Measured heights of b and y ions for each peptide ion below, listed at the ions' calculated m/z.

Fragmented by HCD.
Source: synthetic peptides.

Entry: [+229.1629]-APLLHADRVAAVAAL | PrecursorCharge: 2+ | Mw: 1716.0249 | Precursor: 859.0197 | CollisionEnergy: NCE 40
         m/z      rel_int   assignment
======================================
     301.207        1.000           b1
     770.488        0.520           y8
     624.428        0.370           b4
    1416.832        0.340          y14
     511.344        0.300           b3
     672.901        0.250        b11++
     956.552        0.210          y10
    1093.611        0.200          y11
     398.260        0.150           b2
     474.279        0.120         b7++
     637.383        0.120        b10++
     722.435        0.120        b12++
     885.515        0.120           y9
     552.330        0.110         b8++
     761.487        0.100           b5
     132.102        0.090           y1
     947.551        0.090           b7
    1206.695        0.080          y12
     203.139        0.060           y2
     757.954        0.060        b13++
     601.864        0.040         b9++
     603.851        0.040        y12++
     793.472        0.040        b14++
    1319.779        0.040          y13
//

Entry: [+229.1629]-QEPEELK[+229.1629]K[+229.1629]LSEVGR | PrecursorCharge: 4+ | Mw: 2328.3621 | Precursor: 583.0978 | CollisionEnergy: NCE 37
         m/z      rel_int   assignment
======================================
     615.040        1.000       y12+++
     667.061        0.740       b11+++
     487.271        0.710           b2
     719.091        0.680       b13+++
     658.054        0.460       y13+++
     331.209        0.370           y3
     922.056        0.370        y12++
     175.119        0.350           y1
     539.675        0.330       y10+++
     496.661        0.310        y9+++
     358.229        0.280           b1
     700.084        0.220       b12+++
     713.367        0.200           b4
     842.409        0.170           b5
     557.341        0.160        b8+++
     986.578        0.130        y13++
     547.283        0.120           y5
     595.036        0.120        b9+++
     660.367        0.120           y6
     509.316        0.090         y7++
     624.047        0.090       b10+++
     656.879        0.090         b7++
     687.945        0.070         y8++
     744.487        0.070         y9++
     232.140        0.060           y2
     809.009        0.060        y10++
     458.966        0.030        y8+++
     835.508        0.030         b8++
     955.493        0.030           b6
    1017.625        0.020           y7
//

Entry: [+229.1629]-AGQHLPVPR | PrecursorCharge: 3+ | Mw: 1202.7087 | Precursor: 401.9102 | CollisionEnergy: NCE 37
         m/z      rel_int   assignment
======================================
     486.287        1.000           b3
     468.293        0.810           y4
     272.172        0.290           y2
     358.229        0.170           b2
     175.119        0.140           y1
     623.346        0.140           b4
     312.177        0.100         b4++
     581.377        0.070           y5
     371.240        0.050           y3
     301.207        0.040           b1
     234.650        0.030         y4++
//

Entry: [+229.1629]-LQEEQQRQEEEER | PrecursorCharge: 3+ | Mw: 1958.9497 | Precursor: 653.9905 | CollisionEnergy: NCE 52
         m/z      rel_int   assignment
======================================
     175.119        1.000           y1
     304.162        0.590           y2
     343.254        0.520           b1
     471.313        0.350           b2
     600.355        0.210           b3
     433.204        0.100           y3
     729.398        0.090           b4
     562.247        0.070           y4
     691.289        0.050           y5
     819.348        0.040           y6
     857.457        0.030           b5
     571.312        0.020         b7++
     699.862        0.020         b9++
     985.515        0.010           b6
//

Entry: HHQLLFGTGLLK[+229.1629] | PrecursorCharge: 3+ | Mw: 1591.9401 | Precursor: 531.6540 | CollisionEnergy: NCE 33
         m/z      rel_int   assignment
======================================
     489.360        1.000           y2
     376.276        0.960           y1
     629.352        0.260           b5
     516.268        0.210           b4
     659.465        0.200           y4
     602.444        0.130           y3
     275.125        0.120           b2
     991.511        0.110           b9
     496.259        0.090         b9++
     776.420        0.080           b6
     315.180        0.060         b5++
     403.184        0.060           b3
     817.534        0.060           y6
     258.638        0.050         b4++
     245.184        0.040         y2++
     388.714        0.040         b6++
     417.224        0.040         b7++
     833.442        0.040           b7
     760.513        0.030           y5
     964.603        0.030           y7
     552.801        0.020        b10++
    1104.595        0.020          b10
//

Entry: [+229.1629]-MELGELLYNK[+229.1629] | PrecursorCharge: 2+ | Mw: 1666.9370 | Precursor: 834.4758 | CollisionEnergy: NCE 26
         m/z      rel_int   assignment
======================================
     490.253        1.000           b2
     653.382        0.990           y3
    1178.698        0.990           y8
    1065.614        0.930           y7
     603.337        0.900           b3
    1015.570        0.880           b7
     789.401        0.780           b5
     376.276        0.700           y1
     902.485        0.690           b6
     490.319        0.680           y2
     879.550        0.660           y5
     766.466        0.650           y4
     361.211        0.540           b1
    1307.741        0.410           y9
    1292.676        0.270           b9
     660.359        0.230           b4
    1008.593        0.220           y6
//

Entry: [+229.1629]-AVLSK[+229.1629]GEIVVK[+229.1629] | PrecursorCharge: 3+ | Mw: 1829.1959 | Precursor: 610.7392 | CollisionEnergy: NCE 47
         m/z      rel_int   assignment
======================================
     301.207        1.000           b1
     400.276        0.690           b2
     572.361        0.640         b7++
     376.276        0.630           y1
     475.344        0.410           y2
     513.360        0.380           b3
     574.413        0.240           y3
     628.903        0.170         b8++
     600.392        0.160           b4
     873.561        0.120           y6
     687.497        0.090           y4
     507.839        0.080         b6++
     678.437        0.080         b9++
     479.328        0.050         b5++
    1143.714        0.050           b7
     659.429        0.040         y8++
     816.539        0.040           y5
     615.913        0.030         y7++
     715.971        0.030         y9++
     765.505        0.030        y10++
     727.971        0.020        b10++
//

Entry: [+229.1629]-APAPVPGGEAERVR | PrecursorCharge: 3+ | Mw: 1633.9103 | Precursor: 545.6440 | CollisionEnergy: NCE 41
         m/z      rel_int   assignment
======================================
     469.297        1.000           b3
     485.757        0.510         y9++
     301.207        0.240           b1
     970.506        0.230           y9
     665.418        0.140           b5
     667.862        0.140        y13++
     175.119        0.110           y1
     583.817        0.080        y11++
     873.454        0.060           y8
     315.688        0.050         y5++
     215.648        0.030         y3++
     274.187        0.030           y2
     398.260        0.030           b2
     430.288        0.030           y3
     566.350        0.030           b4
     630.368        0.030           y5
     681.372        0.030        b12++
     816.432        0.030           y7
     408.720        0.020         y7++
     619.336        0.020        y12++
    1166.628        0.020          y11
     437.230        0.010         y8++
     535.291        0.010        y10++
     559.331        0.010           y4
     730.907        0.010        b13++
    1069.575        0.010          y10
//

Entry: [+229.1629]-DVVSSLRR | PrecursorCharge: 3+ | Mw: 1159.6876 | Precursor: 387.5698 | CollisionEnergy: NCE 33
         m/z      rel_int   assignment
======================================
     444.266        1.000           b2
     408.756        0.546         y7++
     175.119        0.488           y1
     345.197        0.430           b1
     543.334        0.209           b3
     493.795        0.174         b7++
     618.368        0.081           y5
     309.688        0.070         y5++
     359.222        0.070         y6++
     222.656        0.058         y3++
     266.172        0.058         y4++
     630.366        0.058           b4
     717.398        0.058           b5
     531.336        0.035           y4
     331.220        0.023           y2
     830.482        0.023           b6
//

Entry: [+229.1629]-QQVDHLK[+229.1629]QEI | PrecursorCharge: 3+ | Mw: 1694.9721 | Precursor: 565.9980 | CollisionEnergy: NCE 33
         m/z      rel_int   assignment
======================================
     419.224        1.000         b5++
     700.383        0.706           b4
     746.461        0.632           y4
     654.395        0.485         b7++
     498.806        0.309         y6++
     859.545        0.294           y5
     475.766        0.279         b6++
     837.442        0.162           b5
     486.287        0.147           b2
     585.356        0.103           b3
     132.102        0.059           y1
     358.229        0.059           b1
     389.203        0.044           y3
     556.319        0.044         y7++
    1111.631        0.044           y7
//

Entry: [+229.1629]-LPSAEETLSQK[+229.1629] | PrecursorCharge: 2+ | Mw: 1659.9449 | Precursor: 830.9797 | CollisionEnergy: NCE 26
         m/z      rel_int   assignment
======================================
     343.254        1.000           b1
    1318.705        0.900          y10
     659.856        0.300        y10++
     376.276        0.100           y1
     591.366        0.100           y3
//